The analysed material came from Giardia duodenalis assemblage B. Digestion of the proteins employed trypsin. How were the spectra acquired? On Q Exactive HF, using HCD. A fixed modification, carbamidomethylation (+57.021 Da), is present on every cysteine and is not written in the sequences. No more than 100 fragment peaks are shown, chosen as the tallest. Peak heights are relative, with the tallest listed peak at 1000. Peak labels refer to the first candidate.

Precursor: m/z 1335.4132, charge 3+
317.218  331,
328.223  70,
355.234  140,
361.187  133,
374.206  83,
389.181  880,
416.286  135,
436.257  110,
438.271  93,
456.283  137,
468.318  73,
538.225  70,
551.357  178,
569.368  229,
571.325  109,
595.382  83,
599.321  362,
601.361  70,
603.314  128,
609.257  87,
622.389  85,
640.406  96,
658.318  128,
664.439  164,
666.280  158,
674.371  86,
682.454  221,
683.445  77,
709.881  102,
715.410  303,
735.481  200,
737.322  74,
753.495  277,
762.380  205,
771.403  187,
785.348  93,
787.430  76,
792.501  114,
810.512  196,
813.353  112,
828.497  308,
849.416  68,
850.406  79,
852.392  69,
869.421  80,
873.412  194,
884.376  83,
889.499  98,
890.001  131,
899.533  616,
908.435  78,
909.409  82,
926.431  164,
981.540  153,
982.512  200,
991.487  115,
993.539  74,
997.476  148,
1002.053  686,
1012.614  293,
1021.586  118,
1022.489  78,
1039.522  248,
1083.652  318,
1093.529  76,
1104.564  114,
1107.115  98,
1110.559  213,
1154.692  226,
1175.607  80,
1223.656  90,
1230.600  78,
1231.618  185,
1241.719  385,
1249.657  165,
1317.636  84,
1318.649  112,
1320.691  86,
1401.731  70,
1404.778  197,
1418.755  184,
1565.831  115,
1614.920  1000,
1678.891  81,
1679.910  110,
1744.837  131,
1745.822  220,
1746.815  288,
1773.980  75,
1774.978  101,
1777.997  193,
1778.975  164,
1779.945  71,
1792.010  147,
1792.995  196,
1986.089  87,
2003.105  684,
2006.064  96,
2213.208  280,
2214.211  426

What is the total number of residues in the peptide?
Residues: 39.

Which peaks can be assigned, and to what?
317.218 = y3 +AVK; 416.286 = y4 +V; 601.361 = y6 +NA; 715.410 = y7 +N; 828.497 = y8 +L; 899.533 = y9 +A; 1012.614 = y10 +I; 1083.652 = y11 +A; 1154.692 = y12 +A; 1241.719 = y13 +S; 1404.778 = y14 +Y; 1614.920 = y16 +PL; 1777.997 = y17 +Y; 889.499 = y17²⁺; 2003.105 = y19 +PQ; 1002.053 = y19²⁺; 2213.208 = y21 +PI; 1107.115 = y21²⁺; 1774.978 = y35²⁺; 328.223 = b3 +TIL; 456.283 = b4 +Q; 569.368 = b5 +L; 682.454 = b6 +L; 753.495 = b7 +A; 810.512 = b8 +G; 1021.586 = b10 +PN; 1418.755 = b15; 1565.831 = b16 +F; 1678.891 = b17 +L; 1792.010 = b18 +L; 1986.089 = y19-NH3; 993.539 = y19-NH3²⁺; 438.271 = b4-H2O; 551.357 = b5-H2O; 664.439 = b6-H2O; 735.481 = b7-H2O; 792.501 = b8-H2O; 1401.731 = b15-NH3; 1773.980 = b18-H2O; 355.234 = internal ILQ; 374.206 = internal YPL; 389.181 = internal PQY; 436.257 = internal PIPQ; 468.318 = internal ILQL; 538.225 = internal PNPGDG; 599.321 = internal PIPQY; 603.314 = internal PLYSAA; 762.380 = internal PQYPLY; 890.001 = y17²⁺+i; 2214.211 = y21+i

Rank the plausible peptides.
TILQLLAGPNPGDGAFLLPIPQYPLYSAAIALNNAVAVK [99%]

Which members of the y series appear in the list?
y3, y4, y6, y7, y8, y9, y10, y11, y12, y13, y14, y16, y17, y19, y21 and y35.